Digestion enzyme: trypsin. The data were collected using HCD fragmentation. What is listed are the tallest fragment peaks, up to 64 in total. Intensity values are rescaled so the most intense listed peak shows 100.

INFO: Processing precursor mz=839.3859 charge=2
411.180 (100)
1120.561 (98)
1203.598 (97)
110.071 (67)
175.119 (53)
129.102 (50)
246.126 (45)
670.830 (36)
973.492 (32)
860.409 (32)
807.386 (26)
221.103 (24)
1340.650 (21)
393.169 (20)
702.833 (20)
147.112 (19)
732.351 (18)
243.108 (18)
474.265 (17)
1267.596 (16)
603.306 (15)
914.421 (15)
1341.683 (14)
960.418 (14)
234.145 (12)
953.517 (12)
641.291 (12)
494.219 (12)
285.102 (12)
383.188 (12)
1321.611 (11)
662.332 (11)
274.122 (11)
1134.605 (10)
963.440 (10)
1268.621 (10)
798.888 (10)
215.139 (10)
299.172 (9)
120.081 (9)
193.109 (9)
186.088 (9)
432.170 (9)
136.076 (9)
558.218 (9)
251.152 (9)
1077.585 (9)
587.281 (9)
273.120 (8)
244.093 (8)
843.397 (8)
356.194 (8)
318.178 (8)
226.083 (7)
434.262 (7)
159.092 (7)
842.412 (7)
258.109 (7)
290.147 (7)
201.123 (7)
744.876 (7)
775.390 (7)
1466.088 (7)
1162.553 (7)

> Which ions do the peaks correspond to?
175.12 = y1 +R; 290.15 = y2 +D; 474.27 = y4 +AI; 603.31 = y5 +E; 732.35 = y6 +E; 860.41 = y7 +Q; 973.49 = y8 +L; 1120.56 = y9 +F; 1267.60 = y10 +M(ox); 702.83 = y11 2+ +H; 274.12 = b2 +C(cam)L; 411.18 = b3 +H; 558.22 = b4 +M(ox); 273.12 = y2-NH3; 1203.60 = y10-CH4SO; 1340.65 = y11-CH4SO; 670.83 = y11-CH4SO 2+; 393.17 = b3-H2O; 494.22 = b4-CH4SO; 246.13 = a2; 383.19 = a3; 807.39 = prec-CH4SO 2+; 251.15 = LH internal; 258.11 = QE internal; 285.10 = HM(ox) internal; 432.17 = HM(ox)F internal; 110.07 = Imm-H; 120.08 = Imm-F

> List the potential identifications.
1. C(cam)LHM(ox)FLQEEAIDR | 99%

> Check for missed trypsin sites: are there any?
None were missed.

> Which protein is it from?
Sorting nexin-12 (SNX12, Q9UMY4), residues 141 to 153.

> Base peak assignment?
Peak at m/z 411.180, assigned b3: the first 3 residues (CLH), charge 1+.

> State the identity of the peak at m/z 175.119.
Peak m/z 175.119 -> y1: the last residue (R), charge 1+.